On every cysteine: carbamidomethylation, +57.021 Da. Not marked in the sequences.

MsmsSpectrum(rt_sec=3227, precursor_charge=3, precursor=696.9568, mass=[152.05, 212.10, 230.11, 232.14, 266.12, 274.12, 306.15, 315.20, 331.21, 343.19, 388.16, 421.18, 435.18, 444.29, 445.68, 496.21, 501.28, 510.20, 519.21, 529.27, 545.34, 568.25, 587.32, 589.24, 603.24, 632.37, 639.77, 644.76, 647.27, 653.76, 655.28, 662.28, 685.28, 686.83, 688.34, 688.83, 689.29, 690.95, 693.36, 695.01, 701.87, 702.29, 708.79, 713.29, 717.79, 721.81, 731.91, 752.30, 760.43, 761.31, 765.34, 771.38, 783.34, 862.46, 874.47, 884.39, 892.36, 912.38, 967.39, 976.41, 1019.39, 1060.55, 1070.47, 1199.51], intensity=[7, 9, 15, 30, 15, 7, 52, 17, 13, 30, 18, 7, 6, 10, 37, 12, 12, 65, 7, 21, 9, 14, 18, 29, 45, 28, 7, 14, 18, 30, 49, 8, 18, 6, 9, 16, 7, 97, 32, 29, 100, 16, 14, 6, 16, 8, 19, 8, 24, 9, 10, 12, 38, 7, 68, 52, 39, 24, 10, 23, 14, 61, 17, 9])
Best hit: HQFD(-h2o)HQDEWTQSFDMR (0.80); alternatively anything else (0.20)
Precursor neutral mass: 2087.849 Da
Ion assignments:
306.15 → y2 +MR
421.18 → y3 +D
568.25 → y4 +F
655.28 → y5 +S
783.34 → y6 +Q
884.39 → y7 +T
1070.47 → y8 +W
1199.51 → y9 +E
721.81 → y11 2+ +QD
912.38 → y14 2+ +FD(-h2o)H
976.41 → y15 2+ +Q
266.12 → b2 +HQ
510.20 → b4 +FD(-h2o)
647.27 → b5 +H
388.16 → b6 2+ +Q
445.68 → b7 2+ +D
1019.39 → b8 +E
603.24 → b9 2+ +W
653.76 → b10 2+ +T
717.79 → b11 2+ +Q
761.31 → b12 2+ +S
892.36 → b14 2+ +FD
765.34 → y6-H2O
713.29 → y11-NH3 2+
967.39 → y15-H2O 2+
644.76 → b10-H2O 2+
708.79 → b11-H2O 2+
752.30 → b12-H2O 2+
690.95 → precursor-H2O 3+

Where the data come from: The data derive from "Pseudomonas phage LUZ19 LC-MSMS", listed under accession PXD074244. The sample derives from Pseudomonas phage LUZ19. Peptides were generated by digestion with trypsin. The spectra were recorded on impact II.